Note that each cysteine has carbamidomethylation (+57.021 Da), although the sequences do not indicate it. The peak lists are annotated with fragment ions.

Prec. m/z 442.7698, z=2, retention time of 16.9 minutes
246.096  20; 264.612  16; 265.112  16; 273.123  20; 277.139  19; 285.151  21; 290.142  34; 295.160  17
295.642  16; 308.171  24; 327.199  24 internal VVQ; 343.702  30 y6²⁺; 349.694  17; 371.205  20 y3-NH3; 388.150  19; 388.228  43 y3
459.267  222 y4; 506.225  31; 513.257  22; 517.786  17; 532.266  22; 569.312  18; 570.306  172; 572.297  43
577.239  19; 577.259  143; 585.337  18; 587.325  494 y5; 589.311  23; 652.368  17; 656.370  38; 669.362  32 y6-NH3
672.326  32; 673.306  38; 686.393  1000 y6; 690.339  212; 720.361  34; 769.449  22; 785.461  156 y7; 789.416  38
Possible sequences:
1. VVVQANVR (confidence 99%)
Elemental formula: C38H69N13O11 | Precursor mass error: +1.2 ppm | Intensity explained: 63% | Cleavages seen: 5 of 7 | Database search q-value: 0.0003 | From protein: AcrB-family cation/multidrug efflux pump (CCNA_02809, A0A0H3CBK5) | Residues: 855-862

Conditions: This sample is of Caulobacter vibrioides NA1000 origin. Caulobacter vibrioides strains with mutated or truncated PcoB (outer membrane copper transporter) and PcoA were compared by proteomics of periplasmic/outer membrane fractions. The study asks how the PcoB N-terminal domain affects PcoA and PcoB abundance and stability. Experimental condition: strain: NA1000; medium: PYE. Digest: trypsin. These spectra were measured on timsTOF Pro.